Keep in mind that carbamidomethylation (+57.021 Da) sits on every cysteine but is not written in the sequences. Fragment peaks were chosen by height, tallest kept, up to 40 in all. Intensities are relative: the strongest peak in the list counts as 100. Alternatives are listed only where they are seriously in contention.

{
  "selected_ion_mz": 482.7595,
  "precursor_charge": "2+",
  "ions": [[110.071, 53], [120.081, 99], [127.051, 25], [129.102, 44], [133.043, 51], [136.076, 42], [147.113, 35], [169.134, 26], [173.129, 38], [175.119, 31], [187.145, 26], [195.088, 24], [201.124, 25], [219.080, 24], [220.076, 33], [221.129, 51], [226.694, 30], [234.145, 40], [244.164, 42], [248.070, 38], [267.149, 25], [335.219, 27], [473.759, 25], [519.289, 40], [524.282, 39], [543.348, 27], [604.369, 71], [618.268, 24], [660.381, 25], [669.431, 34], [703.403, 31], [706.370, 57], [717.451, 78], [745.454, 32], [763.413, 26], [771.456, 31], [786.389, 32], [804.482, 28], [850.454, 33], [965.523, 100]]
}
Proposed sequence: CSLSALVSK
Estimated confidence: 0.99
Modified residues: only the fixed ones | Monoisotopic mass: 963.5059 Da | Precursor error: -1.5 ppm | Backbone bonds with an ion: 5 of 8 | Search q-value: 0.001 | Protein match: Testis-expressed protein 2 (TEX2, Q8IWB9) | Species: Homo sapiens | Precursor neutral mass: 963.504 Da | Residues whose order the peaks leave open: S4-V7
Fragment assignments:
147.11  y1 +K
234.15  y2 +S
604.37  y6
717.45  y7 +L
804.48  y8 +S
248.07  b2 +CS
129.10  y1-18
133.04  a1
220.08  a2
473.76  precursor-18^2

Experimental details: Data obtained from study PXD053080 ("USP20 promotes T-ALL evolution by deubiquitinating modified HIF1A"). The sample was prepared from Homo sapiens. Conditions of this sample: material: cell lysate immunoprecipitate; genotype: USP20-Flag overexpression; treatment: anti-Flag (USP20-Flag) pull-down. The protein sample was treated with trypsin for digestion. Tandem mass spectra were obtained on Orbitrap Exploris 480. Note that fragments of known charge are reported as if singly charged.